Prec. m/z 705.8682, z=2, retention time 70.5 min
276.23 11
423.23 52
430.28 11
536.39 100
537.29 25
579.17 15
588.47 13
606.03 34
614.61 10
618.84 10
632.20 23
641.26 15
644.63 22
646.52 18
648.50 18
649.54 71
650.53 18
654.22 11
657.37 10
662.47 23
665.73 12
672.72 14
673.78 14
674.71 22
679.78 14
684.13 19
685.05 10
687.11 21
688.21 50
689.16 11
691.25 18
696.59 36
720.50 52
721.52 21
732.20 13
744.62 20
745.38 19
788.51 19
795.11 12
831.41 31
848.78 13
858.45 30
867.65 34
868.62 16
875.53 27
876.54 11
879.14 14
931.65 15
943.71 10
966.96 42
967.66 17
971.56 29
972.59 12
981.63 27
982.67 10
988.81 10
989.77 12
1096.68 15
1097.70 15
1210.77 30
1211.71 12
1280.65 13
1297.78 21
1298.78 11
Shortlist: {"ISNDNFAIIFEK": "firm, 99%"}
Mods: none
Monoisotopic mass: 1409.7191 Da
Precursor error: +2.0 ppm
Bond coverage: 9 of 11
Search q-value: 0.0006
Fragment annotation:
276.23 11 y2+
423.23 52 y3+
430.28 11 b4+
536.39 100 y4+
537.29 25 y4+ iso1
579.17 15 n/a
588.47 13 n/a
606.03 34 y10++
614.61 10 n/a
618.84 10 n/a
632.20 23 n/a
641.26 15 n/a
644.63 22 n/a
646.52 18 n/a
648.50 18 n/a
649.54 71 y5+ or y11++
650.53 18 n/a
654.22 11 n/a
657.37 10 n/a
662.47 23 n/a
665.73 12 n/a
672.72 14 n/a
673.78 14 n/a
674.71 22 n/a
679.78 14 n/a
684.13 19 n/a
685.05 10 n/a
687.11 21 n/a
688.21 50 n/a
689.16 11 n/a
691.25 18 n/a
696.59 36 precursor-H2O++
720.50 52 y6+
721.52 21 y6+ iso1
732.20 13 n/a
744.62 20 n/a
745.38 19 n/a
788.51 19 n/a
795.11 12 n/a
831.41 31 n/a
848.78 13 n/a
858.45 30 b8-NH3+
867.65 34 y7+
868.62 16 y7+ iso1
875.53 27 b8+
876.54 11 b8+ iso1
879.14 14 n/a
931.65 15 n/a
943.71 10 n/a
966.96 42 n/a
967.66 17 n/a
971.56 29 b9-NH3+
972.59 12 b9-NH3+ iso1
981.63 27 y8+
982.67 10 y8+ iso1
988.81 10 n/a
989.77 12 n/a
1096.68 15 y9+
1097.70 15 n/a
1210.77 30 y10+
1211.71 12 y10+ iso1
1280.65 13 n/a
1297.78 21 y11+
1298.78 11 y11+ iso1

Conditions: The sample material stems from Clostridioides difficile 050-P50-2011. The study examines how Clostridioides difficile adapts to iron limitation and what role the ferric uptake regulator Fur plays, using transcriptomics, proteomics and metabolomics. Wild type and a fur mutant were grown in minimal medium with low (0.2 µM) or high (15 µM) iron and harvested in exponential phase. Experimental condition: material: cells (cytoplasmic proteome); genotype: wild type; treatment: high iron; dose: 15 µM iron; time: exponential growth phase; medium: Clostridium difficile minimal medium (CDMM). The protein sample was treated with trypsin for digestion. The instrument in this experiment was LTQ Orbitrap Elite; ions were fragmented by CID. The fragment scans are low resolution (about ±0.5 m/z).